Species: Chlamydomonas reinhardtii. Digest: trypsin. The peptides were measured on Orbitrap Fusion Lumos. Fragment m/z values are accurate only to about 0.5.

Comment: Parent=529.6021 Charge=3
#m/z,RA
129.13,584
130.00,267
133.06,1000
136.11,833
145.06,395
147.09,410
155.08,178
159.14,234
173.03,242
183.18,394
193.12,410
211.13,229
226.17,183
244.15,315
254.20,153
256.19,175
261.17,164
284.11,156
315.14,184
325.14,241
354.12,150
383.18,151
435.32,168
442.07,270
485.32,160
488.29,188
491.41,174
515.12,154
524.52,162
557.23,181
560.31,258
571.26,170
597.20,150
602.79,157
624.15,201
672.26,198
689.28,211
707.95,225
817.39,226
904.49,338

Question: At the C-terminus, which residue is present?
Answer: Lysine, i.e. K.

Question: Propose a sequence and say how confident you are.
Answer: ATPLNWSKDQANGGK [0.99]

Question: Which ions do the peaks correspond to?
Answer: 129.13 y_1-18, 145.06 a_2, 147.09 y_1, 155.08 b_2-18, 159.14 immonium W, 173.03 b_2, 244.15 y_3-17, 261.17 y_3, 383.18 b_4, 557.23 y_6-17, 571.26 b_10^2, 602.79 y_11^2, 672.26 y_7-17, 689.28 y_7, 707.95 y_13^2, 817.39 y_8, 904.49 y_9

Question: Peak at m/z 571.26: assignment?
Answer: Ion b_10^2 is the peak at m/z 571.26: the first 10 residues (ATPLNWSKDQ), charge 2+.

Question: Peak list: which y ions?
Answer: y1, y3, y7, y8, y9, y11 and y13.

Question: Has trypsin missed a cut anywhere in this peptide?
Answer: It contains 1, located after K8.

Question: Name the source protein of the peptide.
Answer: Pherophorin-C2 protein (Q3HTK5), residues 796 to 810 (shared; other genes: 1).